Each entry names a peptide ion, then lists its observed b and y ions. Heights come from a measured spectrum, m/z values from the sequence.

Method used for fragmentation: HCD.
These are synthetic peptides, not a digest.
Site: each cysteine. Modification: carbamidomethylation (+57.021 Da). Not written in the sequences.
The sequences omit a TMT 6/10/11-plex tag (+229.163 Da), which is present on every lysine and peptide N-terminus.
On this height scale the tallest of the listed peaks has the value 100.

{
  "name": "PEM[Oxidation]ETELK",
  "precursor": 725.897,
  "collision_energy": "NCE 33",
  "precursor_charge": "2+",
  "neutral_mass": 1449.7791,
  "mass_to_charge": [376.276,456.266,489.360,603.301,618.402,719.450,732.344,833.391,848.493,962.434,995.528,1075.518],
  "abundance": [95,100,99,16,43,71,27,10,39,33,22,23],
  "ann": ["y1","b2","y2","b3","y3","y4","b4","b5","y5","b6","y6","b7"]
}

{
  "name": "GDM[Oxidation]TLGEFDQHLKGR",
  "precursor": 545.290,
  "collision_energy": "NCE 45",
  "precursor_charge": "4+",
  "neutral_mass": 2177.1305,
  "mass_to_charge": [175.119,232.140,287.192,295.203,351.745,402.219,420.274,484.304,541.817,549.254,589.398,615.351,650.302,679.873,702.482,708.383,763.386,764.925,820.407,839.541,967.600,1082.627],
  "abundance": [9,7,9,3,6,100,10,24,7,32,5,11,29,3,6,21,1,2,1,4,1,2],
  "ann": ["y1","y2","b1","y3 2+","y4 2+","b2","y5 2+","y6 2+","y7 2+","b3","y3","y8 2+","b4","y9 2+","y4","y10 2+","b5","y11 2+","b6","y5","y6","y7"]
}

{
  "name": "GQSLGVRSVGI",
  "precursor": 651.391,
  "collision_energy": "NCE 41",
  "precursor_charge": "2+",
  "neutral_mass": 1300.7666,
  "mass_to_charge": [132.102,189.123,287.192,288.192,415.250,464.282,502.282,507.798,508.298,531.325,557.333,585.843,615.366,630.393,672.388,687.415,771.456,800.499,887.531,927.557,1015.589],
  "abundance": [10,26,31,5,31,55,50,21,6,9,8,20,50,4,100,19,35,10,15,1,8],
  "ann": ["y1","y2","b1","y3","b2","b7 2+","b3","b8 2+","y10 2+","y5","b9 2+","b10 2+","b4","y6","b5","y7","b6","y8","y9","b7","y10"]
}

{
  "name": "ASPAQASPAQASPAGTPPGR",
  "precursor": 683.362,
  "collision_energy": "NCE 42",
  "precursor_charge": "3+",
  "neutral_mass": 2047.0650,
  "mass_to_charge": [175.119,301.207,329.193,376.706,388.239,426.246,527.294,556.329,584.315,655.352,682.849,684.388,752.405,755.425,839.437,842.457,910.474,1010.547,1038.533,1109.570,1206.623],
  "abundance": [43,30,16,8,85,92,11,98,26,26,11,100,96,67,47,66,35,14,12,9,18],
  "ann": ["y1","b1","y3","y8 2+","b2","y4","y5","b4","y6","y7","y15 2+","b5","y8","b6","y9","b7","y10","b9","y11","y12","y13"]
}

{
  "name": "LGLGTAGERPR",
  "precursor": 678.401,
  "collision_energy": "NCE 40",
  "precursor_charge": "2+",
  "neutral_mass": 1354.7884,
  "mass_to_charge": [175.119,272.172,343.254,400.276,428.273,513.360,542.819,570.381,591.346,685.374,742.466,786.422,799.488,843.443,928.530,956.527,1013.549,1084.631],
  "abundance": [100,55,42,47,15,28,23,16,5,6,13,7,16,14,33,7,19,12],
  "ann": ["y1","y2","b1","b2","y3","b3","b9 2+","b4","b10 2+","y6","b6","y7","b7","y8","b8","y9","y10","b9"]
}

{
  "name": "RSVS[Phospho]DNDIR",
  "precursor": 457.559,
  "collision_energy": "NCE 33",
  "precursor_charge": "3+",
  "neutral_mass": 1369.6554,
  "mass_to_charge": [175.119,193.639,237.155,286.690,288.203,403.230,427.702,517.273,542.237,632.300],
  "abundance": [13,2,3,4,100,2,3,5,20,3],
  "ann": ["y1","b1 2+","b2 2+","b3 2+","y2","y3","b5 2+","y4","b7 2+","y5"]
}

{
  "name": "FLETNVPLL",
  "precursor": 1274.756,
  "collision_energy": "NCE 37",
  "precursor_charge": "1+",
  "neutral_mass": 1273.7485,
  "mass_to_charge": [245.186,342.239,377.239,490.323,619.365,720.413,834.456,933.524],
  "abundance": [2,6,61,36,65,50,100,14],
  "ann": ["y2","y3","b1","b2","b3","b4","b5","b6"]
}